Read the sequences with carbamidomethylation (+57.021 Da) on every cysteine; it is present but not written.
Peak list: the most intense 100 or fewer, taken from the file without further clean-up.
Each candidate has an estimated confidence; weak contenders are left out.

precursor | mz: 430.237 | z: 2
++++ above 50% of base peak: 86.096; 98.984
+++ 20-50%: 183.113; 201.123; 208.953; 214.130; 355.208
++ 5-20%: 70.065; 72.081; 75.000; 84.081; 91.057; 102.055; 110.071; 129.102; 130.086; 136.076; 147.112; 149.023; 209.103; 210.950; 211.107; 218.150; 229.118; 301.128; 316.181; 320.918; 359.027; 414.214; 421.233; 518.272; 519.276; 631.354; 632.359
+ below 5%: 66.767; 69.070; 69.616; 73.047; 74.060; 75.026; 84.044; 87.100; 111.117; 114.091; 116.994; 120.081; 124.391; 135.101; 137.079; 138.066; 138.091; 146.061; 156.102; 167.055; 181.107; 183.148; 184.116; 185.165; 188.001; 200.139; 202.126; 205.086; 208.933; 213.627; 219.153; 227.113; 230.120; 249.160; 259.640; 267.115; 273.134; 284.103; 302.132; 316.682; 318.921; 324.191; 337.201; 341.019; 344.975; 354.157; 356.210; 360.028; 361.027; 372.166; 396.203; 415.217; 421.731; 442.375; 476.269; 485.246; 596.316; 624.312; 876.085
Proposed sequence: EVLYHAK, probability 0.95
Elemental formula: C40H62N10O11
Share of listed intensity explained: 48%
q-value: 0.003
Protein: Glycine--tRNA ligase beta subunit (glyS, P56454)
Location: 118-124
Peak assignments: {"147.11": "y1 +K", "218.15": "y2 +A", "355.21": "y3 +H", "518.27": "y4 +Y", "259.64": "y4^2", "631.35": "y5 +L", "316.18": "y5^2", "229.12": "b2 +EV", "129.10": "y1-18", "130.09": "y1-17", "200.14": "y2-18", "211.11": "b2-18", "324.19": "b3-18", "624.31": "b5-18", "102.06": "a1", "201.12": "a2", "421.23": "prec-18^2", "372.17": "int. YHA", "414.21": "int. LYH", "485.25": "int. LYHA", "72.08": "imm V", "84.04": "imm E-18", "84.08": "imm K-17", "86.10": "imm L/I", "110.07": "imm H", "136.08": "imm Y", "87.10": "imm L/I M+1", "137.08": "imm Y M+1", "202.13": "a2 M+1", "219.15": "y2 M+1", "230.12": "b2 M+1", "316.68": "y5^2 M+1", "356.21": "y3 M+1", "415.22": "int. LYH M+1", "421.73": "prec-18^2 M+1", "519.28": "y4 M+1", "632.36": "y5 M+1"}

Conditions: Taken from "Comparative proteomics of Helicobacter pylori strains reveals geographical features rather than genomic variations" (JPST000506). Bacterial cell lysates digested with trypsin, with phosphopeptide analysis; LC-MS/MS on Q Exactive and TripleTOF 5600 instruments. Conditions of this sample: organism: Helicobacter pylori. Protease for the digest: trypsin.